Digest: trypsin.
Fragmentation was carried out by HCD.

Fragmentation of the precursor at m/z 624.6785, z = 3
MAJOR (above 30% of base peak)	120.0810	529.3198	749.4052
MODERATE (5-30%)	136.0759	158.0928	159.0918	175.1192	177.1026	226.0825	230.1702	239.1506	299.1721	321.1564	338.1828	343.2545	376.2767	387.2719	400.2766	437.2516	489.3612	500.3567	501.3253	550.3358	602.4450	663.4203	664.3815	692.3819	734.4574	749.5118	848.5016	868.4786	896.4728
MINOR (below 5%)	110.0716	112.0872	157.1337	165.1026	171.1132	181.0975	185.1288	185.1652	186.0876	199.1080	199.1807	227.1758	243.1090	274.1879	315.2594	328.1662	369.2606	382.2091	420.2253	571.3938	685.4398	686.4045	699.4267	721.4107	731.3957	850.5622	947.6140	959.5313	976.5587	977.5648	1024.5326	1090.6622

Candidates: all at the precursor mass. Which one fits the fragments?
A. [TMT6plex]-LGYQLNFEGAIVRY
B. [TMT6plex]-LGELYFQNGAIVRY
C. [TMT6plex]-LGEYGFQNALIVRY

C. Matched b and y ion counts: 5 for A, 6 for B and 14 for C.

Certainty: 99%
Matched peaks:
| m/z | ion |
|---|---|
| 112.0872 | Imm-R-NH3 |
| 120.0810 | Imm-F |
| 136.0759 | Imm-Y |
| 157.1337 | internal AL-CO |
| 158.0928 | internal NA-CO |
| 185.1288 | internal AL |
| 186.0876 | internal NA |
| 199.1807 | internal LI-CO |
| 227.1758 | internal LI |
| 230.1702 | cleaved tag |
| 243.1090 | internal QN |
| 299.1721 | internal NAL |
| 315.2594 | a1 |
| 321.1564 | y2-NH3 |
| 338.1828 | y2 |
| 343.2545 | b1 |
| 369.2606 | internal IVR |
| 400.2766 | b2 |
| 420.2253 | y3-NH3 |
| 437.2516 | y3 |
| 501.3253 | a3 |
| 529.3198 | b3 |
| 550.3358 | y4 |
| 663.4203 | y5 |
| 692.3819 | b4 |
| 721.4107 | a5 |
| 731.3957 | b5-H2O |
| 734.4574 | y6 |
| 749.4052 | b5 |
| 848.5016 | y7 |
| 868.4786 | a6 |
| 896.4728 | b6 |
| 959.5313 | y8-NH3 |
| 976.5587 | y8 |
| 977.5648 | y8 isotope |
| 1024.5326 | b7 |